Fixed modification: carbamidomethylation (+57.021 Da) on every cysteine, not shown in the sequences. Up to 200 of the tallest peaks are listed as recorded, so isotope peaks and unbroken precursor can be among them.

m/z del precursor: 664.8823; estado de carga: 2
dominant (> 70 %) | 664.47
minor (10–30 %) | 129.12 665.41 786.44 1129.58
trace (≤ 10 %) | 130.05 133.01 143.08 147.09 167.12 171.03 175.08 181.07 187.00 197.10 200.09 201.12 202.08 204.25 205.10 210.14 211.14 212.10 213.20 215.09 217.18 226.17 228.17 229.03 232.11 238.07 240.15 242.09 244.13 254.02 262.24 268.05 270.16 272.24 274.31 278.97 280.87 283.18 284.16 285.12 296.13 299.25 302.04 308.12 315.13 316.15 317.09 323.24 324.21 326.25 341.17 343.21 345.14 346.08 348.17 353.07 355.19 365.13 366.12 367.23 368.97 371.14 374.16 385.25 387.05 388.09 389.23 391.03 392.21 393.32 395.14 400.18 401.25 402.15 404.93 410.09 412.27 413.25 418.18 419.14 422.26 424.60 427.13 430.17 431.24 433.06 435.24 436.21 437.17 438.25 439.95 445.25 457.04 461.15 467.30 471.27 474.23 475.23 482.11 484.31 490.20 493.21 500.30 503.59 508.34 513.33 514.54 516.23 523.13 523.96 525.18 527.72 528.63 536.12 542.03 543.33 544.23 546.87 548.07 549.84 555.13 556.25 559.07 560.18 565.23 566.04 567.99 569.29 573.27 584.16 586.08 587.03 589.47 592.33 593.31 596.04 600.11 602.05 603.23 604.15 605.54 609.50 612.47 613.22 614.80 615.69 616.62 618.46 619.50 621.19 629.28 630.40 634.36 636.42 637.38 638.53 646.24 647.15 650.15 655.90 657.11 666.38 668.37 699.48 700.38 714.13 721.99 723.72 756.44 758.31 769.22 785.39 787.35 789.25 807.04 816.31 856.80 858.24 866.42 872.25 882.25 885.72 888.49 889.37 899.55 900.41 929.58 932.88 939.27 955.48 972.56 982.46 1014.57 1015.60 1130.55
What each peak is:
1129.58  y10
786.44  y7
655.90  precursor-H2O++
272.24  y2
899.55  y8
513.33  y4
1130.55  y10 iso1
200.09  b2
787.35  y7 iso1
430.17  b4
699.48  y6
175.08  y1
1014.57  y9
400.18  y3
315.13  b3
816.31  b8
543.33  b5
612.47  y5
1015.60  y9 iso1
525.18  b5-H2O
613.22  b6-NH3
900.41  y8 iso1
ID: AKDDLSSVLKPR
How sure: 99%
Molecular formula: C57H101N17O19
Calculated mass: 1327.7460 Da
Precursor error: +3.1 ppm
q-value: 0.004
Measured neutral mass: 1327.750 Da
Peptide ends: one end was not made by the enzyme
Order taken from the database: A1-K2

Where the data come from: This one is from Sus scrofa domesticus. Enzyme: trypsin. MS2 fragmentation method: HCD. Low-resolution MS/MS; allow 0.5 m/z on fragment masses.